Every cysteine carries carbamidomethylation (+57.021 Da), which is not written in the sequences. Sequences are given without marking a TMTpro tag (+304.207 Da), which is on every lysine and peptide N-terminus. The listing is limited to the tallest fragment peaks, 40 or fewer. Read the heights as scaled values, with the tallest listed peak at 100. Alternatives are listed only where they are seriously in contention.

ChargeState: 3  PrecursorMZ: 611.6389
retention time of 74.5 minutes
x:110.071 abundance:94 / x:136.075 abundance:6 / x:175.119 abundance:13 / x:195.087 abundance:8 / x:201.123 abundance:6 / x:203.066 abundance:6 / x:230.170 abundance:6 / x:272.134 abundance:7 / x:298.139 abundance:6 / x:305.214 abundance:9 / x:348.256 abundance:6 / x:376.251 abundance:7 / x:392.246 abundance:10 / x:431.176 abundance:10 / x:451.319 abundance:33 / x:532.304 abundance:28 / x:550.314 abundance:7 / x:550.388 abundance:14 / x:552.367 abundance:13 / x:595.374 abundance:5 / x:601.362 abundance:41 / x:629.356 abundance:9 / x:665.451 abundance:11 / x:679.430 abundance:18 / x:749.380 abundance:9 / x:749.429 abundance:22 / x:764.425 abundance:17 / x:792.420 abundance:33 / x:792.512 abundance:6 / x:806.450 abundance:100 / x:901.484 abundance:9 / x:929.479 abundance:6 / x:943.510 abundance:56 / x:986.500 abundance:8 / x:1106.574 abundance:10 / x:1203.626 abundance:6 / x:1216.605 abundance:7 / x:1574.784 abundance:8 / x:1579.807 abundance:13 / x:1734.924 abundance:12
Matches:
1. SAS(ph)PYHGFTIVNR (confident, 99%)
Monoisotopic mass: 1831.8943 Da; Precursor error: +0.3 ppm; Share of listed intensity explained: 61%; Bond coverage: 7 of 12; Precursor neutral mass: 1831.895 Da; Order taken from the database: A2-S3, F8-N12
Marked peaks: 175.119 -> y1, 749.429 -> y6, 806.450 -> y7, 943.510 -> y8, 1106.574 -> y9, 1203.626 -> y10, 392.246 -> b1, 272.134 -> y2-NH3, 532.304 -> b3-H3PO4, 629.356 -> b4-H3PO4, 792.420 -> b5-H3PO4, 929.479 -> b6-H3PO4, 986.500 -> b7-H3PO4, 195.087 -> internal HG, 110.071 -> Imm-H, 136.075 -> Imm-Y, 305.214 -> intact tag

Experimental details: Species of origin: Rattus norvegicus. Experimental condition: material: hippocampus; time: aged (70 weeks old at start); extract: phosphopeptide enrichment; tmt mix: ethanol gavage and water gavage rats; fraction: 4. For digestion, trypsin was used. Recorded on Q Exactive HF.